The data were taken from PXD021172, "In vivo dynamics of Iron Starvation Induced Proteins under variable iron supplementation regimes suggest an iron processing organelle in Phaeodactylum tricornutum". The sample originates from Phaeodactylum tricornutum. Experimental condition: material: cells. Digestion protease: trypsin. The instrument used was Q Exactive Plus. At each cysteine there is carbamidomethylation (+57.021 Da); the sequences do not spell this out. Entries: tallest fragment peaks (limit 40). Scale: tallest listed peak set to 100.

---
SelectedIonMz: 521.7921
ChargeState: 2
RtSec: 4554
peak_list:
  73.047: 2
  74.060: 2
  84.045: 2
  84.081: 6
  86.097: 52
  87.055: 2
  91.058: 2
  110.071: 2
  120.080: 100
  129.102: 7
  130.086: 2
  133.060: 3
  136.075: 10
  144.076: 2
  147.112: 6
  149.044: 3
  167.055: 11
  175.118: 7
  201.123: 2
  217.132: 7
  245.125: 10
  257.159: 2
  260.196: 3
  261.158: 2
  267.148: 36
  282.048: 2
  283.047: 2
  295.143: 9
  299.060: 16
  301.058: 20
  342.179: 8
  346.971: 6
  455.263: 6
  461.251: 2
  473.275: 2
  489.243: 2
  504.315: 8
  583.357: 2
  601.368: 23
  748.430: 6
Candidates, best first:
1. FFFPPFLK - 99%
PTMs: none; Calculated mass: 1041.5688 Da; Precursor error: +0.8 ppm; Share of listed intensity explained: 69%; Bond coverage: 5 of 7; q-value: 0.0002; Protein's organism: Phaeodactylum tricornutum
Matched peaks: 120.080 (immonium F), 86.097 (immonium L/I), 267.148 (a2), 601.368 (y5), 295.143 (b2), 504.315 (y4), 342.179 (int FPP), 129.102 (y1-H2O), 748.430 (y6), 147.112 (y1), 84.081 (immonium K-NH3), 455.263 (int PPFL), 260.196 (y2), 130.086 (y1-NH3), 261.158 (int FL)